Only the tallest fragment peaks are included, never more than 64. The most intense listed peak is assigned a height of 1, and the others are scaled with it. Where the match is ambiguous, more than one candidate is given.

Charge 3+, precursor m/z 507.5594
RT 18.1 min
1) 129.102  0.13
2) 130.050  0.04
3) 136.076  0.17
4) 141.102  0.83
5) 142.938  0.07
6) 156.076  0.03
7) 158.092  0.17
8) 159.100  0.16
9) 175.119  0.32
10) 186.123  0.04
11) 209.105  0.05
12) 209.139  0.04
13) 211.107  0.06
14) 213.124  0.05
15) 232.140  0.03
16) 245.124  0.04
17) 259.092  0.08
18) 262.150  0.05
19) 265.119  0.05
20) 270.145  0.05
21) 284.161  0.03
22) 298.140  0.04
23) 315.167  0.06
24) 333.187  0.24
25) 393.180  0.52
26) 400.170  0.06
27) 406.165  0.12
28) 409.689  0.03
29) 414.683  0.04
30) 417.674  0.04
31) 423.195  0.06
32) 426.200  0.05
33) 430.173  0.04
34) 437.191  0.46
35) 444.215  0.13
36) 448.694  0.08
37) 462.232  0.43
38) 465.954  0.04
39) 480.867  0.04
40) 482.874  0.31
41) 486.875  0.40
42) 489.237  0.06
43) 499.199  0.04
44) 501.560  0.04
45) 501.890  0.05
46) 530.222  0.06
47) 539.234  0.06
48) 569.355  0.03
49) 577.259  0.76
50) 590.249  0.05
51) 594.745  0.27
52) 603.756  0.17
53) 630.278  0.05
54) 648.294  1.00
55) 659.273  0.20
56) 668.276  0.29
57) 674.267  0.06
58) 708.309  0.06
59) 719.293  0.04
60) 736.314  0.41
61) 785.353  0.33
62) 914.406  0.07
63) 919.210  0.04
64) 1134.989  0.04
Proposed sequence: K[+58.0055]EQYEHADEASR
Reliability: weak, 40%
Alternatives: another sequence or form (weak, 60%)
Precursor neutral mass: 1519.656 Da
Interpreted peaks: Y immonium 136.076, y1-NH3 158.092, y1 175.119, HA internal 209.105, y2-NH3 245.124, y2 262.150, b2-H2O 298.140, y3 333.187, y7(2+) 393.180, b3-H2O 426.200, YEH internal 430.173, b6(2+) 437.191, y8-H2O(2+) 448.694, y4 462.232, b8(2+) 530.222, y9(2+) 539.234, y5 577.259, b4-NH3 590.249, b9(2+) 594.745, y6-H2O 630.278, y6 648.294, y11-NH3(2+) 659.273, b5-NH3 719.293, b5 736.314, y7 785.353

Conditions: The sample comes from Homo sapiens. Lens regions homogenized and split into water-soluble, urea-soluble and urea-insoluble fractions; reduced, alkylated, trypsin-digested, STAGE-tip cleaned; nanoLC C18 90-min gradient, Q Exactive Plus, data-dependent HCD MS/MS. Sample details: material: lens fiber cells; extract: urea-insoluble fraction; lens region: inner nucleus. The protease here was trypsin. The data were collected using HCD fragmentation.